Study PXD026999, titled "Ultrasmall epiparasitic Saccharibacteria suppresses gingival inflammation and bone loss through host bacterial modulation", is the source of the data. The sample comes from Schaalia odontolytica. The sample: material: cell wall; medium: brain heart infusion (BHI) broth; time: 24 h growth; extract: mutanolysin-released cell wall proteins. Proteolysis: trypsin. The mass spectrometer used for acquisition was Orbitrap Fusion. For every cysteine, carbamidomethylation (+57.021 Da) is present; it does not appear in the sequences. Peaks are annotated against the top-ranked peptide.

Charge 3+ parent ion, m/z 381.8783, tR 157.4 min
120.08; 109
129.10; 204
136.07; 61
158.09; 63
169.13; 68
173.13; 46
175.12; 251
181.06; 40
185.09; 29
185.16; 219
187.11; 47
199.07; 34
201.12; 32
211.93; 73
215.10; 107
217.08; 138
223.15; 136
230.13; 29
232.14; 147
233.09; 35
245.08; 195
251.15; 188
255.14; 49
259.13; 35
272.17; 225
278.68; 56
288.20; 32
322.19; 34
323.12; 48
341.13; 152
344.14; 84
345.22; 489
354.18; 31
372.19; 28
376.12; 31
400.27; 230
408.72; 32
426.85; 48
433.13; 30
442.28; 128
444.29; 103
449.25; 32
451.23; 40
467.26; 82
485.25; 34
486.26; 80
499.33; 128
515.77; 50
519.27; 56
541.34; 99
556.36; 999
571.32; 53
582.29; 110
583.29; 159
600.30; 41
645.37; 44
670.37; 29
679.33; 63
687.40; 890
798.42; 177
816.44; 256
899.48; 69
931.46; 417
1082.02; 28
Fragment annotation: {"175.12": "y(1) +R", "272.17": "y(2) +P", "400.27": "y(3) +K", "499.33": "y(4) +V", "556.36": "y(5) +G", "278.68": "y(5)^2", "687.40": "y(6) +M", "816.44": "y(7) +E", "408.72": "y(7)^2", "931.46": "y(8) +D", "515.77": "y(9)^2 +V", "485.25": "b(9)^2", "158.09": "y(1)-NH3", "255.14": "y(2)-NH3", "670.37": "y(6)-NH3", "798.42": "y(7)-H2O", "185.16": "a(2)", "217.08": "int(DE-CO)", "245.08": "int(DE)", "344.14": "int(VDE)", "376.12": "int(DEM)"}
Top hit: IVDEMGVKPR - very high
Cleavages seen: 9 of 9
Residues the ladder does not order: none